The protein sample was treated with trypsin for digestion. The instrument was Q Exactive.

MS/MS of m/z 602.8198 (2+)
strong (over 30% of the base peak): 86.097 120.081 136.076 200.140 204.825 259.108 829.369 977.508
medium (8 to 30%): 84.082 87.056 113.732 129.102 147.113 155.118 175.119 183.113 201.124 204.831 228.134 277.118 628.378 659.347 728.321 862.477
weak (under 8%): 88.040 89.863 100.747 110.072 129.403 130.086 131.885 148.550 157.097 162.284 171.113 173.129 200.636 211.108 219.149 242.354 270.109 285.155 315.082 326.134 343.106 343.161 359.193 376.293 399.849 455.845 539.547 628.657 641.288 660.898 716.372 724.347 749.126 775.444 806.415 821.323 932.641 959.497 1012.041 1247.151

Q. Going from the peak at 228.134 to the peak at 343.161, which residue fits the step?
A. Gap: 115.027 | Match: aspartate (D) | Residue mass: 115.027

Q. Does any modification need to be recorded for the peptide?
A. Negative.

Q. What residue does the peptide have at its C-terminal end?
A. K (lysine).

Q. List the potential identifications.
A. NLDSFLRPDK
ID confidence: 0.99

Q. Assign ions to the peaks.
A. imm(K-NH3) = 84.08, imm(L/I) = 86.10, a1 = 87.06, imm(D) = 88.04, imm(F) = 120.08, y1-H2O = 129.10, y1-NH3 = 130.09, y1 = 147.11, a2 = 200.14, b2-NH3 = 211.11, b2 = 228.13, b3-NH3 = 326.13, b3 = 343.16, y3 = 359.19, y5 = 628.38, y6 = 775.44, y7 = 862.48, y8-H2O = 959.50, y8 = 977.51